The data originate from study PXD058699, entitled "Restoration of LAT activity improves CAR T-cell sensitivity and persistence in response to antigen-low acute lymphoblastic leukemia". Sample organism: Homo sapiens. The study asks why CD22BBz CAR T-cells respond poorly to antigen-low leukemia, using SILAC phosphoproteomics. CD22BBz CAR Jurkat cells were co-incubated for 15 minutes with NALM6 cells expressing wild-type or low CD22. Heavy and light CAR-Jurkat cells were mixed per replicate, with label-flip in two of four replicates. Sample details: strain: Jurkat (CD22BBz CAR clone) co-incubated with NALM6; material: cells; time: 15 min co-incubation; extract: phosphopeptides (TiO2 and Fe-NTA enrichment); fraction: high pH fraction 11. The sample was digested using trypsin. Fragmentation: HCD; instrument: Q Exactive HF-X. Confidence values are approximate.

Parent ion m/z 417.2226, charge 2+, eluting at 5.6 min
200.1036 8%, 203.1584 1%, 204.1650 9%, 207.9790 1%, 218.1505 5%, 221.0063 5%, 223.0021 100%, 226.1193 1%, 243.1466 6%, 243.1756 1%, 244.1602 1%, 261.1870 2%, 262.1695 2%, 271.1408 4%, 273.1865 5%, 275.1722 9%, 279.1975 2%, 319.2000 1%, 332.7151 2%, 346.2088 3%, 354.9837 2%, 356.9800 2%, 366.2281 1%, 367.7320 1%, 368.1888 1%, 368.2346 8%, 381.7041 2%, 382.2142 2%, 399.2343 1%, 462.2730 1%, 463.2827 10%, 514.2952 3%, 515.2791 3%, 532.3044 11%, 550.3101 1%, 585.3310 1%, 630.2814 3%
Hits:
#1 AK[Label:2H(4)]S[Phospho]PSQK[Label:2H(4)] (99%)
Mods: a SILAC label on K2, phosphorylation on S3 and a SILAC label on K7 | Calculated mass: 832.4295 Da | Share of listed intensity explained: 26% | Cleavages seen: 5 of 6 | Protein's organism: Homo sapiens | Order not shown by the fragments: Q6-K7
Fragment assignments: 204.1650 = b2, 261.1870 = y2-H2O, 262.1695 = y2-NH3, 273.1865 = b3-H3PO4, 279.1975 = y2, 332.7151 = y6-H3PO4++, 366.2281 = y3, 368.2346 = precursor-H3PO4++, 381.7041 = y6++, 463.2827 = y4, 532.3044 = y5-H3PO4, 585.3310 = b6-H3PO4, 630.2814 = y5